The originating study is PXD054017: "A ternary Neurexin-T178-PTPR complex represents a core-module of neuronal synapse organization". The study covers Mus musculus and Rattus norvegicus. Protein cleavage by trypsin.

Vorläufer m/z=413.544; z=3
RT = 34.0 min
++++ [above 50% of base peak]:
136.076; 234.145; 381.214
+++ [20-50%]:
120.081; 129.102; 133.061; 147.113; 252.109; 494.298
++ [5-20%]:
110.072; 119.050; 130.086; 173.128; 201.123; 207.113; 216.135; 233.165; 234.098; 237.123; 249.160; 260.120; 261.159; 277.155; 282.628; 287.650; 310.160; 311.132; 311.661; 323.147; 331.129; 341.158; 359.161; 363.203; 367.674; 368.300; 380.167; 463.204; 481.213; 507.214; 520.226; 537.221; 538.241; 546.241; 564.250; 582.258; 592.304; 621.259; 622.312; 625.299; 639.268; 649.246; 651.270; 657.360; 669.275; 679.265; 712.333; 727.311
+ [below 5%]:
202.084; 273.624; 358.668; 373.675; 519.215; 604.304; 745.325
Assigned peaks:
147.113  y1 +K
234.145  y2 +S
381.214  y3 +F
494.298  y4 +I
657.360  y5 +Y
252.109  b3 +GGH
323.147  b4 +A
380.167  b5 +G
481.213  b6 +T
582.258  b7 +T
745.325  b8 +Y
129.102  y1-H2O
130.086  y1-NH3
216.135  y2-H2O
363.203  y3-H2O
234.098  b3-H2O
463.204  b6-H2O
564.250  b7-H2O
282.628  b7-H2O 2+
727.311  b8-H2O
233.165  internal IF-CO
249.160  internal YI-CO
261.159  internal IF
277.155  internal YI
110.072  H immonium
120.081  F immonium
136.076  Y immonium
Candidate sequences:
#1 GGHAGTTYIFSK [almost certain]
Monoisotopic mass: 1237.6091 Da | Intensity explained: 62% | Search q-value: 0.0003 | Measured neutral mass: 1237.610 Da | Stretches of unproven order: G1-H3